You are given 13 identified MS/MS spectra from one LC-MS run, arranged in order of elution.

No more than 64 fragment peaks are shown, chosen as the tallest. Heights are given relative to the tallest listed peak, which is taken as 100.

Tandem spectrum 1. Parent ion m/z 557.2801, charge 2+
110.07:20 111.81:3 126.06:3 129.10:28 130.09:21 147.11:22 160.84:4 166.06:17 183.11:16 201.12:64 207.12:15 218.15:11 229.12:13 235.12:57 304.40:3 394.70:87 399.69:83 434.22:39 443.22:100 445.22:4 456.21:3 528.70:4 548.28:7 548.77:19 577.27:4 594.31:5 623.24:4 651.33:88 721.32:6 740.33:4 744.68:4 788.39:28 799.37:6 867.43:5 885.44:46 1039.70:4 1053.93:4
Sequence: EVPHGSTSTAK, 99%
Peak identities:
110.07 20 immonium H
111.81 3 unassigned
126.06 3 unassigned
129.10 28 y1-H2O
130.09 21 y1-NH3
147.11 22 y1
160.84 4 unassigned
166.06 17 unassigned
183.11 16 unassigned
201.12 64 a2
207.12 15 internal PH-CO
218.15 11 y2
229.12 13 b2
235.12 57 internal PH
304.40 3 unassigned
394.70 87 y8++
399.69 83 unassigned
434.22 39 y9-H2O++
443.22 100 y9++
445.22 4 b4-H2O
456.21 3 unassigned
528.70 4 unassigned
548.28 7 precursor-H2O++
548.77 19 precursor-NH3++
577.27 4 unassigned
594.31 5 y6
623.24 4 unassigned
651.33 88 y7
721.32 6 unassigned
740.33 4 unassigned
744.68 4 unassigned
788.39 28 y8
799.37 6 unassigned
867.43 5 y9-H2O
885.44 46 y9
1039.70 4 unassigned
1053.93 4 unassigned

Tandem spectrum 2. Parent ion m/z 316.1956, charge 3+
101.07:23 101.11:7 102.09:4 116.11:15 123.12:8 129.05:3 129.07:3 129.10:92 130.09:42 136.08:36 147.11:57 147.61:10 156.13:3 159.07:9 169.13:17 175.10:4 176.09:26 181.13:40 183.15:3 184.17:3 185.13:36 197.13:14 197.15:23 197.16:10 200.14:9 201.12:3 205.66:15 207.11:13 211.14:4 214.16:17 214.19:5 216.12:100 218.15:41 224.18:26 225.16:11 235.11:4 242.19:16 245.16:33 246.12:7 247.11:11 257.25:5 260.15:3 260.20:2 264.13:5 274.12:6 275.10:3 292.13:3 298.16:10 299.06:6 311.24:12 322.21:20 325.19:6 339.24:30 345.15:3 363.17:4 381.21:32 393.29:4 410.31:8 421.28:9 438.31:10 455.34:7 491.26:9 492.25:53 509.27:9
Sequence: KIPVQYAK, 99%
Peak identities:
101.07 23 immonium Q
101.11 7 a1
102.09 4 unassigned
116.11 15 unassigned
123.12 8 unassigned
129.05 3 unassigned
129.07 3 unassigned
129.10 92 y1-H2O
130.09 42 y1-NH3
136.08 36 immonium Y
147.11 57 y1
147.61 10 unassigned
156.13 3 unassigned
159.07 9 unassigned
169.13 17 unassigned
175.10 4 unassigned
176.09 26 unassigned
181.13 40 unassigned
183.15 3 unassigned
184.17 3 unassigned
185.13 36 unassigned
197.13 14 unassigned
197.15 23 unassigned
197.16 10 unassigned
200.14 9 y2-H2O
201.12 3 y2-NH3
205.66 15 unassigned
207.11 13 unassigned
211.14 4 b4-NH3++
214.16 17 unassigned
214.19 5 a2
216.12 100 unassigned
218.15 41 y2
224.18 26 b2-H2O
225.16 11 b2-NH3
235.11 4 unassigned
242.19 16 b2
245.16 33 unassigned
246.12 7 unassigned
247.11 11 unassigned
257.25 5 unassigned
260.15 3 unassigned
260.20 2 unassigned
264.13 5 unassigned
274.12 6 unassigned
275.10 3 unassigned
292.13 3 unassigned
298.16 10 unassigned
299.06 6 unassigned
311.24 12 a3
322.21 20 b3-NH3
325.19 6 internal PVQ
339.24 30 b3
345.15 3 unassigned
363.17 4 internal QYA
381.21 32 y3
393.29 4 unassigned
410.31 8 a4
421.28 9 b4-NH3
438.31 10 b4
455.34 7 unassigned
491.26 9 y4-H2O
492.25 53 y4-NH3
509.27 9 y4

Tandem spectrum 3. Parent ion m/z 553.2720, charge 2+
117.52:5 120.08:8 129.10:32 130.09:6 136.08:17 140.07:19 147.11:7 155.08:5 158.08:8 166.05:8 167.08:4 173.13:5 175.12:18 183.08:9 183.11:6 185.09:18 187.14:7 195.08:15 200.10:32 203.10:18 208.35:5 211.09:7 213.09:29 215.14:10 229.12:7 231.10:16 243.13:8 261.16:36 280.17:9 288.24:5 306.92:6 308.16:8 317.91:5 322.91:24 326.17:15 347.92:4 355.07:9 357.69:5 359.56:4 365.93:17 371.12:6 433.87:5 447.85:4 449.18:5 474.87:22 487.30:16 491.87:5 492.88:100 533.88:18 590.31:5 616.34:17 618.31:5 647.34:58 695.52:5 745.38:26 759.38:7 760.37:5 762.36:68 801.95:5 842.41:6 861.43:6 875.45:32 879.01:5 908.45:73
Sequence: ETLDGSEINK, 99%
Peak identities:
117.52 5 unassigned
120.08 8 unassigned
129.10 32 y1-H2O
130.09 6 y1-NH3
136.08 17 unassigned
140.07 19 unassigned
147.11 7 y1
155.08 5 unassigned
158.08 8 unassigned
166.05 8 unassigned
167.08 4 unassigned
173.13 5 unassigned
175.12 18 unassigned
183.08 9 unassigned
183.11 6 unassigned
185.09 18 unassigned
187.14 7 unassigned
195.08 15 unassigned
200.10 32 unassigned
203.10 18 a2
208.35 5 unassigned
211.09 7 unassigned
213.09 29 b2-H2O
215.14 10 unassigned
229.12 7 unassigned
231.10 16 b2
243.13 8 unassigned
261.16 36 y2
280.17 9 unassigned
288.24 5 unassigned
306.92 6 unassigned
308.16 8 unassigned
317.91 5 unassigned
322.91 24 unassigned
326.17 15 b3-H2O
347.92 4 unassigned
355.07 9 unassigned
357.69 5 unassigned
359.56 4 unassigned
365.93 17 unassigned
371.12 6 unassigned
433.87 5 unassigned
447.85 4 unassigned
449.18 5 unassigned
474.87 22 unassigned
487.30 16 unassigned
491.87 5 unassigned
492.88 100 unassigned
533.88 18 unassigned
590.31 5 y5
616.34 17 unassigned
618.31 5 unassigned
647.34 58 y6
695.52 5 unassigned
745.38 26 unassigned
759.38 7 unassigned
760.37 5 unassigned
762.36 68 y7
801.95 5 unassigned
842.41 6 unassigned
861.43 6 unassigned
875.45 32 y8
879.01 5 unassigned
908.45 73 unassigned

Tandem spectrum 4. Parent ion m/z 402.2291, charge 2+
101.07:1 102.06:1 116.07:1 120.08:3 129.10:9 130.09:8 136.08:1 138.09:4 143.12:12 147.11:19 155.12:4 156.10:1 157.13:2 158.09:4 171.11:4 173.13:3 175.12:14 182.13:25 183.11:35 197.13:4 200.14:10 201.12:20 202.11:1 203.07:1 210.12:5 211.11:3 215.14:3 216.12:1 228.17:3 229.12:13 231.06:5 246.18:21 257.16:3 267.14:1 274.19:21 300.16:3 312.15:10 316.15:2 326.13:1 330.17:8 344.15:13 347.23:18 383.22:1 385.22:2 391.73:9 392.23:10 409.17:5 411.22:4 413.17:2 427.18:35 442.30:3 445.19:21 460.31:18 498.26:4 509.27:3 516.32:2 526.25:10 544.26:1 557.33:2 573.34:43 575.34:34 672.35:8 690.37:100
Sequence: IDDLTVK, 99%
Peak identities:
101.07 1 unassigned
102.06 1 unassigned
116.07 1 unassigned
120.08 3 unassigned
129.10 9 y1-H2O
130.09 8 y1-NH3
136.08 1 unassigned
138.09 4 unassigned
143.12 12 unassigned
147.11 19 y1
155.12 4 unassigned
156.10 1 unassigned
157.13 2 unassigned
158.09 4 unassigned
171.11 4 unassigned
173.13 3 unassigned
175.12 14 unassigned
182.13 25 unassigned
183.11 35 unassigned
197.13 4 internal LT-H2O
200.14 10 unassigned
201.12 20 a2
202.11 1 unassigned
203.07 1 internal DD-CO
210.12 5 unassigned
211.11 3 b2-H2O
215.14 3 internal LT
216.12 1 unassigned
228.17 3 y2-H2O
229.12 13 b2
231.06 5 internal DD
246.18 21 y2
257.16 3 unassigned
267.14 1 unassigned
274.19 21 unassigned
300.16 3 unassigned
312.15 10 internal DLT-H2O
316.15 2 a3
326.13 1 b3-H2O
330.17 8 internal DLT
344.15 13 b3
347.23 18 y3
383.22 1 unassigned
385.22 2 unassigned
391.73 9 unassigned
392.23 10 unassigned
409.17 5 unassigned
411.22 4 unassigned
413.17 2 unassigned
427.18 35 unassigned
442.30 3 y4-H2O
445.19 21 internal DDLT
460.31 18 y4
498.26 4 unassigned
509.27 3 unassigned
516.32 2 unassigned
526.25 10 unassigned
544.26 1 unassigned
557.33 2 y5-H2O
573.34 43 unassigned
575.34 34 y5
672.35 8 y6-H2O
690.37 100 y6

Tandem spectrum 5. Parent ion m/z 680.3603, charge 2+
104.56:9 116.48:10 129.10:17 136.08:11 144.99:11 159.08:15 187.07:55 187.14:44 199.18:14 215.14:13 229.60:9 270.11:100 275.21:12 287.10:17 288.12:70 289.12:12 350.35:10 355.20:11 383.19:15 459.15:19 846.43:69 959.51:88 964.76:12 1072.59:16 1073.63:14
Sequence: DATILNDDNIKK, 90%
Peak identities:
104.56 9 unassigned
116.48 10 unassigned
129.10 17 y1-H2O
136.08 11 unassigned
144.99 11 unassigned
159.08 15 a2
187.07 55 b2
187.14 44 internal TI-CO
199.18 14 unassigned
215.14 13 internal TI
229.60 9 unassigned
270.11 100 b3-H2O
275.21 12 y2
287.10 17 unassigned
288.12 70 b3
289.12 12 unassigned
350.35 10 unassigned
355.20 11 unassigned
383.19 15 b4-H2O
459.15 19 internal NDDN
846.43 69 y7
959.51 88 y8
964.76 12 unassigned
1072.59 16 y9
1073.63 14 unassigned

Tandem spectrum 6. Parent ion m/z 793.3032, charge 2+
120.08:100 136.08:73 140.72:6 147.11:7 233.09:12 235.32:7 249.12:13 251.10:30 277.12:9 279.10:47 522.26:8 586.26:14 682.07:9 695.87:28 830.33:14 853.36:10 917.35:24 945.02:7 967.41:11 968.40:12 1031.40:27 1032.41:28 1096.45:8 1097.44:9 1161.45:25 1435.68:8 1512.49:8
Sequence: YDFENSDEYM(ox)EK, 99%
Peak identities:
120.08 100 immonium F
136.08 73 immonium Y
140.72 6 unassigned
147.11 7 y1
233.09 12 unassigned
235.32 7 unassigned
249.12 13 internal FE-CO
251.10 30 a2
277.12 9 internal FE
279.10 47 b2
522.26 8 y4-CH4SO
586.26 14 y4
682.07 9 unassigned
695.87 28 unassigned
830.33 14 y6
853.36 10 y7-CH4SO
917.35 24 y7
945.02 7 unassigned
967.41 11 y8-CH4SO
968.40 12 unassigned
1031.40 27 y8
1032.41 28 unassigned
1096.45 8 y9-CH4SO
1097.44 9 unassigned
1161.45 25 unassigned
1435.68 8 unassigned
1512.49 8 unassigned

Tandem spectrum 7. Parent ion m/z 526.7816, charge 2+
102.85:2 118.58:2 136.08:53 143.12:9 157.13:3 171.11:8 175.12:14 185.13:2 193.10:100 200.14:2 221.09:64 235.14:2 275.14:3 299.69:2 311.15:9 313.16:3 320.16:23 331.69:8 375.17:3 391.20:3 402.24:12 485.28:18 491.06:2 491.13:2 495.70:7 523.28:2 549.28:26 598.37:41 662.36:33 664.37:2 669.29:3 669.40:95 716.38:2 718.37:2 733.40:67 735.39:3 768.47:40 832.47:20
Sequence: GYVALM(ox)NIR, 99%
Peak identities:
102.85 2 unassigned
118.58 2 unassigned
136.08 53 immonium Y
143.12 9 internal VA-CO
157.13 3 internal AL-CO
171.11 8 internal VA
175.12 14 y1
185.13 2 internal AL
193.10 100 a2
200.14 2 unassigned
221.09 64 b2
235.14 2 unassigned
275.14 3 y4++
299.69 2 y5-CH4SO++
311.15 9 unassigned
313.16 3 unassigned
320.16 23 b3
331.69 8 y5++
375.17 3 internal LM(ox)N
391.20 3 b4
402.24 12 y3
485.28 18 y4-CH4SO
491.06 2 unassigned
491.13 2 unassigned
495.70 7 unassigned
523.28 2 unassigned
549.28 26 y4
598.37 41 y5-CH4SO
662.36 33 y5
664.37 2 unassigned
669.29 3 unassigned
669.40 95 y6-CH4SO
716.38 2 y6-NH3
718.37 2 unassigned
733.40 67 y6
735.39 3 unassigned
768.47 40 y7-CH4SO
832.47 20 y7

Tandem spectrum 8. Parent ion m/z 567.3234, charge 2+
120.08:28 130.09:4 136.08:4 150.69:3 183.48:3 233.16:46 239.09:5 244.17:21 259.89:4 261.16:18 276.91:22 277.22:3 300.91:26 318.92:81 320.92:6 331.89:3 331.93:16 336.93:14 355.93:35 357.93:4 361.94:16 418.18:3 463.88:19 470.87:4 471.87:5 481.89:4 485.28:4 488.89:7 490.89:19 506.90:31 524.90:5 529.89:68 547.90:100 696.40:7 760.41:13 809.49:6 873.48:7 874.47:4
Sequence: IFINGM(ox)VVPK, 90%
Peak identities:
120.08 28 immonium F
130.09 4 y1-NH3
136.08 4 unassigned
150.69 3 unassigned
183.48 3 unassigned
233.16 46 a2
239.09 5 unassigned
244.17 21 y2
259.89 4 unassigned
261.16 18 b2
276.91 22 unassigned
277.22 3 unassigned
300.91 26 unassigned
318.92 81 unassigned
320.92 6 unassigned
331.89 3 unassigned
331.93 16 unassigned
336.93 14 unassigned
355.93 35 unassigned
357.93 4 unassigned
361.94 16 unassigned
418.18 3 internal NGM(ox)V
463.88 19 unassigned
470.87 4 unassigned
471.87 5 unassigned
481.89 4 unassigned
485.28 4 unassigned
488.89 7 unassigned
490.89 19 unassigned
506.90 31 unassigned
524.90 5 unassigned
529.89 68 unassigned
547.90 100 unassigned
696.40 7 y7-CH4SO
760.41 13 y7
809.49 6 y8-CH4SO
873.48 7 y8
874.47 4 unassigned

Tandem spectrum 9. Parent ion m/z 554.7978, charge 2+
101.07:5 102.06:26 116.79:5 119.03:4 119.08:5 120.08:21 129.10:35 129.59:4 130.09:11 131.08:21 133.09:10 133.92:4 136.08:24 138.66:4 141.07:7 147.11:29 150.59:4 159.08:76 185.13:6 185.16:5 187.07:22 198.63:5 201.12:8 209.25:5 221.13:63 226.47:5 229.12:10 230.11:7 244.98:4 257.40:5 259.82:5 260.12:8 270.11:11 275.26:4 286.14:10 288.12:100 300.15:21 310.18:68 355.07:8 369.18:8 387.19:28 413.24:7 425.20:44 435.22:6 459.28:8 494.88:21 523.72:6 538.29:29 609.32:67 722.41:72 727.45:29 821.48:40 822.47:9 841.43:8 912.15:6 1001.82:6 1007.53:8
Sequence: TGEVIALDYK, 99%
Peak identities:
101.07 5 unassigned
102.06 26 immonium E
116.79 5 unassigned
119.03 4 unassigned
119.08 5 unassigned
120.08 21 unassigned
129.10 35 y1-H2O
129.59 4 unassigned
130.09 11 y1-NH3
131.08 21 a2
133.09 10 unassigned
133.92 4 unassigned
136.08 24 immonium Y
138.66 4 unassigned
141.07 7 b2-H2O
147.11 29 y1
150.59 4 unassigned
159.08 76 b2
185.13 6 internal IA
185.16 5 unassigned
187.07 22 internal GE
198.63 5 unassigned
201.12 8 internal EV-CO
209.25 5 unassigned
221.13 63 unassigned
226.47 5 unassigned
229.12 10 internal EV
230.11 7 unassigned
244.98 4 unassigned
257.40 5 unassigned
259.82 5 unassigned
260.12 8 a3
270.11 11 b3-H2O
275.26 4 unassigned
286.14 10 internal GEV
288.12 100 b3
300.15 21 internal ALD
310.18 68 y2
355.07 8 unassigned
369.18 8 b4-H2O
387.19 28 b4
413.24 7 internal EVIA
425.20 44 y3
435.22 6 unassigned
459.28 8 unassigned
494.88 21 unassigned
523.72 6 unassigned
538.29 29 y4
609.32 67 y5
722.41 72 y6
727.45 29 unassigned
821.48 40 y7
822.47 9 unassigned
841.43 8 unassigned
912.15 6 unassigned
1001.82 6 unassigned
1007.53 8 y9

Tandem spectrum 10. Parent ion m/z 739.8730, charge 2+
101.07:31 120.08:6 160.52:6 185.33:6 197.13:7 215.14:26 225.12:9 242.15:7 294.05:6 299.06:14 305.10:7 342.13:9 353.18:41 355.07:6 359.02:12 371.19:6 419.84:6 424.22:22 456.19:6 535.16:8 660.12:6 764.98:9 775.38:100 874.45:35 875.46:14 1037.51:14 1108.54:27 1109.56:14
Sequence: ELQAYVPEDSLSK, 90%
Peak identities:
101.07 31 immonium Q
120.08 6 unassigned
160.52 6 unassigned
185.33 6 unassigned
197.13 7 internal VP
215.14 26 a2
225.12 9 b2-H2O
242.15 7 internal LQ
294.05 6 unassigned
299.06 14 unassigned
305.10 7 unassigned
342.13 9 internal PED
353.18 41 b3-H2O
355.07 6 unassigned
359.02 12 unassigned
371.19 6 b3
419.84 6 unassigned
424.22 22 b4-H2O
456.19 6 unassigned
535.16 8 unassigned
660.12 6 unassigned
764.98 9 unassigned
775.38 100 y7
874.45 35 y8
875.46 14 unassigned
1037.51 14 y9
1108.54 27 y10
1109.56 14 unassigned

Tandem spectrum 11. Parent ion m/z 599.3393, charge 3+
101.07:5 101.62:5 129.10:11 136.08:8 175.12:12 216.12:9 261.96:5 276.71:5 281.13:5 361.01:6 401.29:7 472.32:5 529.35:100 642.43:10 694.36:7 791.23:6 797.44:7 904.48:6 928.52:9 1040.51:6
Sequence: KLLDQAQAGDNIGALLR, 90%
Peak identities:
101.07 5 immonium Q
101.62 5 unassigned
129.10 11 unassigned
136.08 8 unassigned
175.12 12 y1
216.12 9 unassigned
261.96 5 unassigned
276.71 5 unassigned
281.13 5 unassigned
361.01 6 unassigned
401.29 7 y3
472.32 5 y4
529.35 100 y5
642.43 10 y6
694.36 7 unassigned
791.23 6 unassigned
797.44 7 b7
904.48 6 unassigned
928.52 9 y9
1040.51 6 unassigned

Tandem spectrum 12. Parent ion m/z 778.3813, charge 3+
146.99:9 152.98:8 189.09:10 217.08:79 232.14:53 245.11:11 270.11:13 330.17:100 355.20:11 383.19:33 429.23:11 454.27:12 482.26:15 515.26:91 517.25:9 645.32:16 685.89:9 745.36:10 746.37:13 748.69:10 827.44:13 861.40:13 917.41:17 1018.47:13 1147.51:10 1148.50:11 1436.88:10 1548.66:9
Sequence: SELVPGDIVYIETGDMVPADGR, 90%
Peak identities:
146.99 9 unassigned
152.98 8 unassigned
189.09 10 a2
217.08 79 b2
232.14 53 y2
245.11 11 unassigned
270.11 13 internal PGD
330.17 100 b3
355.20 11 unassigned
383.19 33 internal PGDI
429.23 11 b4
454.27 12 unassigned
482.26 15 internal PGDIV
515.26 91 y5
517.25 9 unassigned
645.32 16 internal PGDIVY
685.89 9 unassigned
745.36 10 y7
746.37 13 unassigned
748.69 10 unassigned
827.44 13 unassigned
861.40 13 unassigned
917.41 17 y9
1018.47 13 y10
1147.51 10 y11
1148.50 11 unassigned
1436.88 10 unassigned
1548.66 9 unassigned

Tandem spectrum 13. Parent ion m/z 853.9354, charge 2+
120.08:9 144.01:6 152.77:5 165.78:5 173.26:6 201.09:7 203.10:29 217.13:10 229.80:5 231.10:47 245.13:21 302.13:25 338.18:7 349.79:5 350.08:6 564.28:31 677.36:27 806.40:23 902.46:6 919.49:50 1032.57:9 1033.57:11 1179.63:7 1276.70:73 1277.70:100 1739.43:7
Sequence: TEAEPFILELPEYR, 99%
Peak identities:
120.08 9 immonium F
144.01 6 unassigned
152.77 5 unassigned
165.78 5 unassigned
173.26 6 unassigned
201.09 7 internal EA
203.10 29 a2
217.13 10 internal PF-CO
229.80 5 unassigned
231.10 47 b2
245.13 21 internal PF
302.13 25 b3
338.18 7 y2
349.79 5 unassigned
350.08 6 unassigned
564.28 31 y4
677.36 27 y5
806.40 23 y6
902.46 6 y7-NH3
919.49 50 y7
1032.57 9 y8
1033.57 11 y8 13C
1179.63 7 y9
1276.70 73 y10
1277.70 100 y10 13C
1739.43 7 unassigned

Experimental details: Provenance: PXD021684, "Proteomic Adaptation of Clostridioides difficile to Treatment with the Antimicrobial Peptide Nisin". The sample derives from Clostridioides difficile 630. The study follows the proteome of Clostridioides difficile 630Δerm adapting to a sublethal dose of the antimicrobial peptide nisin. Cultures in three biological replicates were sampled before treatment and 90 and 180 min after nisin addition. Cytosolic and membrane-enriched fractions were analysed separately by gel-based LC-MS/MS. Sample details: strain: 630Δerm; genotype: wild type; material: cells; medium: brain heart infusion; treatment: none (control, before nisin); time: 0 min; extract: membrane fraction; method: Q Exactive, top10 DDA. Protease: trypsin. The data were collected using HCD fragmentation.